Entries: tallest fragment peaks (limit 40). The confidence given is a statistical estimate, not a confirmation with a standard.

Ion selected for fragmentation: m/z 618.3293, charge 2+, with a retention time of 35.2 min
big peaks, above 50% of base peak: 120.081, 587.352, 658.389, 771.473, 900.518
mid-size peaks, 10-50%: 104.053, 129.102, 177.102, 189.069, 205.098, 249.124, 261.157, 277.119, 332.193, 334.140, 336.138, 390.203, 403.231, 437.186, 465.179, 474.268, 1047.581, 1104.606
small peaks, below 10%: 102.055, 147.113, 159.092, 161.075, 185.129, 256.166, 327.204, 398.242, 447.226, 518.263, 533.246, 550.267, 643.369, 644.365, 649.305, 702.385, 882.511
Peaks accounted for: 147.113 y1 +K, 261.157 y2 +N, 332.193 y3 +A, 403.231 y4 +A, 474.268 y5 +A, 587.352 y6 +L, 658.389 y7 +A, 771.473 y8 +L, 900.518 y9 +E, 1047.581 y10 +F, 1104.606 y11 +G, 189.069 b2 +MG, 336.138 b3 +F, 465.179 b4 +E, 649.305 b6 +LA, 129.102 y1-18, 882.511 y9-18, 161.075 a2, 437.186 a4, 177.102 internal GF-28, 185.129 internal LA, 205.098 internal GF, 249.124 internal FE-28, 256.166 internal ALA, 277.119 internal FE, 327.204 internal ALAA, 334.140 internal GFE, 390.203 internal FEL, 447.226 internal GFEL, 102.055 imm. E, 104.053 imm. M, 120.081 imm. F
Putative peptide: MGFELALAAANK, 0.99
Elemental formula: C55H90N14O16S
Calculated monoisotopic mass: 1234.6380 Da
Error: +4.9 ppm
Explained intensity: 94%
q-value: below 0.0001
From protein: Coenzyme A biosynthesis bifunctional protein CoaBC (coaBC, F0RF91)
Location: 218-229

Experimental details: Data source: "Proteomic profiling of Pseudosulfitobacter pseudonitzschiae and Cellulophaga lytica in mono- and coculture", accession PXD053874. Organisms in this study: Cellulophaga lytica and Pseudosulfitobacter pseudonitzschiae. Sample details: material: cells from agar colonies; medium: RMAR agar (1.2% agar). Digestion enzyme: trypsin. Fragmentation: HCD; instrument: Orbitrap Exploris 480.